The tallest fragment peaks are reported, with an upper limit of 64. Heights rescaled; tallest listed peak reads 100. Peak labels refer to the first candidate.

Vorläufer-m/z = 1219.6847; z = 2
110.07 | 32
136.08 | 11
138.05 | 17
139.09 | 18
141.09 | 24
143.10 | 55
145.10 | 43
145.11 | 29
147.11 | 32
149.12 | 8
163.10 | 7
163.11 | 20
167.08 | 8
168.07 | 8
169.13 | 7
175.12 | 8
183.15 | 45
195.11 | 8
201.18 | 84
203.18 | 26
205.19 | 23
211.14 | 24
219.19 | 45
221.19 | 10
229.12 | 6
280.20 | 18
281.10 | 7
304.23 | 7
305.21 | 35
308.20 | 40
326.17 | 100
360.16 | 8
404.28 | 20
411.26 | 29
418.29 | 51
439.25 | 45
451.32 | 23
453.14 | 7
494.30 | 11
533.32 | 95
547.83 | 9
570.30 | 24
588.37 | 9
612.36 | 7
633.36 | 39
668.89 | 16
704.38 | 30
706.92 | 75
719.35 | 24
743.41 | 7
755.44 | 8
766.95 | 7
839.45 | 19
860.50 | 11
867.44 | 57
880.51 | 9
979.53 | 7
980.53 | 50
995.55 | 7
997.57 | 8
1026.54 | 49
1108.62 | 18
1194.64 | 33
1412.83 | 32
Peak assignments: {"136.08": "imm Y", "281.10": "y2", "305.21": "whole tag", "308.20": "PPI internal", "326.17": "PLD internal", "360.16": "DLM internal", "418.29": "b1", "439.25": "IPLD internal", "533.32": "b2", "570.30": "PLDLM internal", "633.36": "PPIPLD internal", "704.38": "b4", "719.35": "y6", "755.44": "b8²⁺", "839.45": "a5", "860.50": "b10²⁺", "867.44": "b5", "980.53": "b6", "1026.54": "y9", "1412.83": "b7"}
What it could be:
1) [iTRAQ8plex]-LDGNYLK[iTRAQ8plex]PPIPLDLMM	firm, 99%
Calculated monoisotopic mass: 2437.3574 Da
Mass error: -1.1 ppm
Bond coverage: 9 of 15
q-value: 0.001
From protein: Prolargin (PRELP, P51888)
Taxon: Homo sapiens
Specificity: one end was not made by the enzyme

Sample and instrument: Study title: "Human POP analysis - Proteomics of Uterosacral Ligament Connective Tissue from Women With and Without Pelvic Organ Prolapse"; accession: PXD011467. organism=Homo sapiens. Tissue ground in liquid nitrogen, extracted in SDS/DTT/Tris buffer at 95 °C with sonication, tryptic digestion, iTRAQ labelling, LC-MS/MS on a Q Exactive. Recorded for this sample: material: uterosacral ligament connective tissue. Proteins were subjected to digestion with trypsin. MS used: Q Exactive.